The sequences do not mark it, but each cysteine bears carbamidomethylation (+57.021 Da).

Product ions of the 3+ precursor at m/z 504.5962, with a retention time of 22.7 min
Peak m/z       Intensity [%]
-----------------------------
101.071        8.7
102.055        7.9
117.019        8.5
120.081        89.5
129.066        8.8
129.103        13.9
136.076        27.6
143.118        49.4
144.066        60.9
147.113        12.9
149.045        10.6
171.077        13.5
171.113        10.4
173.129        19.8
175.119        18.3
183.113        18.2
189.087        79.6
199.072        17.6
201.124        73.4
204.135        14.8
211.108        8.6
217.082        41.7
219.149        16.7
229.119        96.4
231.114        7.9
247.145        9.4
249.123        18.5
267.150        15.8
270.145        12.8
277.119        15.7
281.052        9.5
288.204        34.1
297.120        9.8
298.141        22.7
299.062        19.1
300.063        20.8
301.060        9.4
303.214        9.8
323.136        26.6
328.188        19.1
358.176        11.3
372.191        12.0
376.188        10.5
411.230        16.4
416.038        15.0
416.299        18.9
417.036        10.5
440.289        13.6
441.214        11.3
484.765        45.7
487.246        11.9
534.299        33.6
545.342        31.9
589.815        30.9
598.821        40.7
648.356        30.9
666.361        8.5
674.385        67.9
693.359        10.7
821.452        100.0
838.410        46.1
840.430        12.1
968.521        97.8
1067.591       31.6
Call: DTVEVFFEEIRK
Est. probability: 0.99
Modifications: none | Chemical formula: C69H106N16O22 | Bonds covered: 10 of 11 | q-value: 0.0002 | Source protein: Integration host factor subunit alpha (ihfA, Q9KSN4) | Organism: Vibrio cholerae | Observed mass: 1510.767 Da
Peaks accounted for: y1+ (147.11) | y2+ (303.21) | y3+ (416.30) | y4+ (545.34) | y5+ (674.39) | y6+ (821.45) | y6++ (411.23) | y7+ (968.52) | y7++ (484.77) | y8+ (1067.59) | y8++ (534.30) | y9++ (598.82) | y10++ (648.36) | b2+ (217.08) | y1-H2O+ (129.10) | y9-H2O++ (589.82) | b2-H2O+ (199.07) | b3-H2O+ (298.14) | a2+ (189.09) | internal TV-CO (173.13) | internal TV-H2O (183.11) | internal TV (201.12) | internal VE-H2O (211.11) | internal VF-CO (219.15) | internal VE (229.12) | internal VF (247.15) | internal FE-CO (249.12) | internal FE (277.12) | internal VEV (328.19) | internal EVF-H2O (358.18) | internal EVF (376.19) | immonium E (102.06) | immonium F (120.08)

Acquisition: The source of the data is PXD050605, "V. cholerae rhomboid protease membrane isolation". The material is from Vibrio cholerae O1 biovar El Tor str. N16961. Recorded for this sample: strain: N16961; material: membrane fraction; fraction: gel band 10. Enzyme used for proteolysis: trypsin. The experiment used Orbitrap Fusion Lumos as its mass spectrometer.